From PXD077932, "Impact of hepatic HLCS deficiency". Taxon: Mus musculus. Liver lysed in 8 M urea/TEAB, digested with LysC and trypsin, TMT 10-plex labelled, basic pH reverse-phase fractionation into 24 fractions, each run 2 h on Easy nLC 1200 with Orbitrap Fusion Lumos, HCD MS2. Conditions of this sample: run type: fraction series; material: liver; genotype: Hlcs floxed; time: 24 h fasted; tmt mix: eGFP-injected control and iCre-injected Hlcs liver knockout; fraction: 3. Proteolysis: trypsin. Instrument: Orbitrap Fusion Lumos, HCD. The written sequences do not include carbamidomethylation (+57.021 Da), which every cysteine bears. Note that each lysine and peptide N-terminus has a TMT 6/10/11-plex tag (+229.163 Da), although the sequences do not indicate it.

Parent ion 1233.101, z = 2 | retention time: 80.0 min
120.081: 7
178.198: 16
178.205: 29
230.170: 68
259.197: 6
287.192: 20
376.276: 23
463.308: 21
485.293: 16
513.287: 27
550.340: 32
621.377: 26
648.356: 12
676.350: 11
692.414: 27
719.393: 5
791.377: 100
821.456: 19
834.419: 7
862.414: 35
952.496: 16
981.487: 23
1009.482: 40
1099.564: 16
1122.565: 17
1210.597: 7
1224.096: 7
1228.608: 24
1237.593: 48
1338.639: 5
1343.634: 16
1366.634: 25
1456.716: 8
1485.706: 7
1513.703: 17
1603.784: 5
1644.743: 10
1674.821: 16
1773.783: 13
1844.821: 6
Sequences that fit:
  GPEYDAFLDEFMEAASSK - almost certain, 99%
Mods: only the fixed ones
Monoisotopic mass: 2464.1874 Da
Share of listed intensity explained: 94%
Protein's organism: Mus musculus
Order not fixed by the main ion series: P2-E3
What each peak is:
* 120.081 = immonium F
* 230.170 = intact tag
* 259.197 = a1
* 287.192 = b1
* 376.276 = y1
* 463.308 = y2
* 485.293 = a3
* 513.287 = b3
* 550.340 = y3
* 621.377 = y4
* 648.356 = a4
* 676.350 = b4
* 692.414 = y5
* 791.377 = b5
* 821.456 = y6
* 834.419 = a6
* 862.414 = b6
* 952.496 = y7
* 981.487 = a7
* 1009.482 = b7
* 1099.564 = y8
* 1122.565 = b8
* 1210.597 = y9-H2O
* 1224.096 = parent-H2O(2+)
* 1228.608 = y9
* 1237.593 = b9
* 1338.639 = a10
* 1343.634 = y10
* 1366.634 = b10
* 1456.716 = y11
* 1485.706 = a11
* 1513.703 = b11
* 1603.784 = y12
* 1644.743 = b12
* 1674.821 = y13
* 1773.783 = b13
* 1844.821 = b14